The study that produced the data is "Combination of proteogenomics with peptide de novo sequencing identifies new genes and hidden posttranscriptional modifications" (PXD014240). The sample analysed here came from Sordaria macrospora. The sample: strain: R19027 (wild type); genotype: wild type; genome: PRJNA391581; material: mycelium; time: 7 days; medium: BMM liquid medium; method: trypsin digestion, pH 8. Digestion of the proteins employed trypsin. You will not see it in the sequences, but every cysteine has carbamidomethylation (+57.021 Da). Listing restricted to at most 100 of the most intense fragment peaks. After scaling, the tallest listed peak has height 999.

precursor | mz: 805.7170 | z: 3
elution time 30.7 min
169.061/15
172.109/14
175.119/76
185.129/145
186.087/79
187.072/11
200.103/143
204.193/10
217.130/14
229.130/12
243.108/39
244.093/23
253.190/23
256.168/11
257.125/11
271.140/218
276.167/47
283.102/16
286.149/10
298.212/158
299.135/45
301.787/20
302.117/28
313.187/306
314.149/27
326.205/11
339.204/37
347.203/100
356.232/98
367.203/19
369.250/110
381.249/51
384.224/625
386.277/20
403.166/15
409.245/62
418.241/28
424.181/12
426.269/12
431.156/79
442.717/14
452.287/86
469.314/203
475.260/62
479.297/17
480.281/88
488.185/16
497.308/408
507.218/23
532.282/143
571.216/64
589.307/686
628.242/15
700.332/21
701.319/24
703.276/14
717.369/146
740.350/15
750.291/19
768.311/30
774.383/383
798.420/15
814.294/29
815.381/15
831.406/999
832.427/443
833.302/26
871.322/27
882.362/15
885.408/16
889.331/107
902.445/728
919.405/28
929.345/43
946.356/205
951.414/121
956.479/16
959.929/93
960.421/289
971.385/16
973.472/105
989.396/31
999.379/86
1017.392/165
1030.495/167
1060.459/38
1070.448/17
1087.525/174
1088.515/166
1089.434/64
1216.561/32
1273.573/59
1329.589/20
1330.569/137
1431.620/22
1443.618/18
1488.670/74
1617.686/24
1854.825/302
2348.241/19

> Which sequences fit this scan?
IAQALPGM(+15.99)EGTGGEGGAAGGQGGGAATR
Probability correct: 0.99

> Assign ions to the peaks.
175.119 (y1 +R), 276.167 (y2 +T), 347.203 (y3 +A), 418.241 (y4 +A), 475.260 (y5 +G), 532.282 (y6 +G), 589.307 (y7 +G), 717.369 (y8 +Q), 774.383 (y9 +G), 831.406 (y10 +G), 902.445 (y11 +A), 973.472 (y12 +A), 1030.495 (y13 +G), 1087.525 (y14 +G), 1216.561 (y15 +E), 1273.573 (y16 +G), 1488.670 (y19 +GTG), 959.929 (y23 2+), 185.129 (b2 +IA), 313.187 (b3 +Q), 384.224 (b4 +A), 497.308 (b5 +L), 798.420 (b8 +PGM(+15.99)), 229.130 (y5-H2O 2+), 286.149 (y7-H2O 2+), 700.332 (y8-NH3), 885.408 (y11-NH3), 442.717 (y11-H2O 2+), 1854.825 (y23-CH4SO), 951.414 (y23-NH3 2+), 367.203 (b4-NH3), 479.297 (b5-H2O), 480.281 (b5-NH3), 356.232 (a4), 469.314 (a5), 169.061 (int EG-H2O), 172.109 (int AQ-CO), 186.087 (int GQ), 187.072 (int EG), 200.103 (int AQ), 243.108 (int GGQ), 244.093 (int GGE), 257.125 (int GGAA), 271.140 (int AQA), 302.117 (int PGM(+15.99)), 339.204 (int ALPG), 431.156 (int PGM(+15.99)E)

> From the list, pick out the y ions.
y1, y2, y3, y4, y5, y6, y7, y8, y9, y10, y11, y12, y13, y14, y15, y16, y19 and y23.

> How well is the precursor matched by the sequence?
Calculation gives m/z 805.7154, hence an error of +2.0 ppm.